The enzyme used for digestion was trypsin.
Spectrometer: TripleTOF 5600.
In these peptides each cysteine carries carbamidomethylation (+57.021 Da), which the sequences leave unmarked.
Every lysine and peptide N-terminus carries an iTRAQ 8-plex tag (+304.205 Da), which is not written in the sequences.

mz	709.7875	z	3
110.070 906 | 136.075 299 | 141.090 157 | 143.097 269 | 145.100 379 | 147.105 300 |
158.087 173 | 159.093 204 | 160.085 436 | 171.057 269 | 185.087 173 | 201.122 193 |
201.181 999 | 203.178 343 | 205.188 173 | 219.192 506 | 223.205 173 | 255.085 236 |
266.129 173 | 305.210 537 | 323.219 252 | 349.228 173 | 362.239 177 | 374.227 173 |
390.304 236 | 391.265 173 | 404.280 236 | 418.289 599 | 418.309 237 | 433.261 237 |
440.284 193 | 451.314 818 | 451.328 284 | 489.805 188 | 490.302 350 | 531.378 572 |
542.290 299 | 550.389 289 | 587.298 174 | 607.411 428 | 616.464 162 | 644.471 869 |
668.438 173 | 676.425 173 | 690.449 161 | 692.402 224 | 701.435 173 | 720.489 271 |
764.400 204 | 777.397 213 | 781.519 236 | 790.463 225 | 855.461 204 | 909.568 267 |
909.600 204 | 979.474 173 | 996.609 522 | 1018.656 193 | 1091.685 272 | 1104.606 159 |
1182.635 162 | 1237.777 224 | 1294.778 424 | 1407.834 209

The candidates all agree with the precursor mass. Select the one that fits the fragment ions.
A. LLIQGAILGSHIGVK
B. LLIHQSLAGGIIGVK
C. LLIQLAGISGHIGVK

Best fit: B

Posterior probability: 0.99
Ion assignments:
* 110.070 = imm. H
* 201.122 = int(SL)
* 305.210 = cleaved tag
* 390.304 = a1
* 391.265 = b4++
* 418.289 = b1
* 451.314 = y1
* 489.805 = b6-H2O++
* 490.302 = b6-NH3++
* 531.378 = b2
* 550.389 = y2
* 607.411 = y3
* 616.464 = a3
* 644.471 = b3
* 720.489 = y4
* 781.519 = b4
* 790.463 = y13-NH3++
* 909.568 = b5
* 996.609 = b6
* 1018.656 = y8
* 1091.685 = b7-H2O
* 1237.777 = b9
* 1294.778 = b10
* 1407.834 = b11